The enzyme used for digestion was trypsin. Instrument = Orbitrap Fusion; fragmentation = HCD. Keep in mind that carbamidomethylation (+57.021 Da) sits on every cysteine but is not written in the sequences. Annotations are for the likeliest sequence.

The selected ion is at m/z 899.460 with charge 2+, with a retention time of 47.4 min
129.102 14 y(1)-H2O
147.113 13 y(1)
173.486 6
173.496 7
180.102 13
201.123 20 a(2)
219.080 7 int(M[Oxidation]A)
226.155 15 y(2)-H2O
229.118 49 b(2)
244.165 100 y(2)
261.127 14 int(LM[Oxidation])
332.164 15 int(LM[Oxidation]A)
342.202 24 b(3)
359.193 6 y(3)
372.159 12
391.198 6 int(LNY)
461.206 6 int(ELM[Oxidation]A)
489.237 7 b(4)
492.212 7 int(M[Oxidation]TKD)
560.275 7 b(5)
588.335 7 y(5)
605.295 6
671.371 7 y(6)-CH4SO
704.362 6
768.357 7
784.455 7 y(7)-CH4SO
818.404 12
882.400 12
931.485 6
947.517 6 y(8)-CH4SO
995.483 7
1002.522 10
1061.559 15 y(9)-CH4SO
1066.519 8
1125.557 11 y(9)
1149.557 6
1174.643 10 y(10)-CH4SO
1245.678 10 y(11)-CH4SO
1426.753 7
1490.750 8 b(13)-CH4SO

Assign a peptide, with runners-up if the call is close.
VELM[Oxidation]ALNYLM[Oxidation]TKDPK
Chance of being right: 99%

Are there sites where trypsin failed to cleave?
Uncut after K12; total 1.

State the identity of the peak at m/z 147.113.
Ion: y(1). m/z: 147.113. Corresponds to the last residue (K), charge 1+.

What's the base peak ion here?
Peak at m/z 244.165, assigned y(2): the last 2 residues (PK), charge 1+.

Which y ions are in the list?
y1, y2, y3, y5 and y9.